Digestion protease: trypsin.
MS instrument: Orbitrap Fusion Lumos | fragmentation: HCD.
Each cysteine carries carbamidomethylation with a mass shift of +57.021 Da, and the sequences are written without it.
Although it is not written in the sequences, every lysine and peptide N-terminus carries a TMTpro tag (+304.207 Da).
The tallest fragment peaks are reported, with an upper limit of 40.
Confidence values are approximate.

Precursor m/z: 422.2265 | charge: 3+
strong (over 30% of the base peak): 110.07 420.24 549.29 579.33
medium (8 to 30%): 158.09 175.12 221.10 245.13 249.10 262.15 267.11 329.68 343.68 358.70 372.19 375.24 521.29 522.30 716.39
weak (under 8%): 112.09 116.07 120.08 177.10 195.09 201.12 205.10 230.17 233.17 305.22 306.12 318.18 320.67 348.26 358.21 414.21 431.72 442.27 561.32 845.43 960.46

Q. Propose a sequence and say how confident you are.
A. DEHGFISR, 99%

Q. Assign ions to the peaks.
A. imm H = 110.07, y5 = 579.33, b2 = 549.29, b1 = 420.24, a2 = 521.29, y1 = 175.12, y4 = 522.30, y2-NH3 = 245.13, b3++ = 343.68, y3 = 375.24, y6++ = 358.70, b4++ = 372.19, y6 = 716.39, y2 = 262.15, internal EH-H2O = 249.10, internal EH = 267.11, y1-NH3 = 158.09, cleaved tag = 305.22, internal GF = 205.10, y3-NH3 = 358.21, internal GF-CO = 177.10, y7 = 845.43, y5-H2O = 561.32, imm F = 120.08, internal HG = 195.09, y7-H2O++ = 414.21, internal GFI = 318.18, imm R-NH3 = 112.09, internal IS = 201.12

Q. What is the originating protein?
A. Alpha-crystallin B chain (Cryab, P23927), residues 109 to 116; the same sequence is also encoded elsewhere (other genes: 1).

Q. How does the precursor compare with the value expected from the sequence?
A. The m/z calculates to 422.2250, so the error is +3.5 ppm.

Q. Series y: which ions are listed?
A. y1, y2, y3, y4, y5, y6 and y7.

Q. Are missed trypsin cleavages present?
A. Missed cleavages: none.